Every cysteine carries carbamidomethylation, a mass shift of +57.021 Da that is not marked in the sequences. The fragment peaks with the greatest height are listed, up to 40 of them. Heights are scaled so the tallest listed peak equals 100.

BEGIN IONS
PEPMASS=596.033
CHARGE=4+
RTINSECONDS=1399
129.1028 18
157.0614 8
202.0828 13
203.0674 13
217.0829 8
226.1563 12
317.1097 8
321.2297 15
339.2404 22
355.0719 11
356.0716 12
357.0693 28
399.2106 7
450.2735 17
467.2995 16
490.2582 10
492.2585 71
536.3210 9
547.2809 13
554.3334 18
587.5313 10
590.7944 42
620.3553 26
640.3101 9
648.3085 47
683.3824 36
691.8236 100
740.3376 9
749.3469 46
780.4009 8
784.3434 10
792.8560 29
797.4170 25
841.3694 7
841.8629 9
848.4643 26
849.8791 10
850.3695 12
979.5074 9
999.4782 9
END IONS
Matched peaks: y4 = 492.26; y5 +K = 620.36; y7 +VE = 848.46; y8 +M = 979.51; y8^2 = 490.26; y9^2 +N = 547.28; y10^2 +S = 590.79; y11^2 +D = 648.31; y12^2 +S = 691.82; y13^2 +D = 749.35; y14^2 +S = 792.86; y15^2 +N = 849.88; b2 +KP = 226.16; b3 +I = 339.24; b4 +Q = 467.30; b5 +S = 554.33; b6 +E = 683.38; b7 +N = 797.42; b7^2 = 399.21; b9 +SD = 999.48; y13-18^2 = 740.34; y14-17^2 = 784.34; y15-17^2 = 841.37; b3-18 = 321.23; b4-17 = 450.27; b5-18 = 536.32; b7-17 = 780.40; int NS = 202.08; int SD = 203.07; int SE = 217.08; int NSD = 317.11
Best match: KPIQSENSDSDSNMVEKPYGR
Match probability: 0.99
PTMs: none; Chemical formula: C98H157N29O38S; Bonds covered: 15 of 20; Protein's organism: Homo sapiens; Precursor neutral mass: 2380.103 Da

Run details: Organism: Homo sapiens. The fragmentation method was HCD.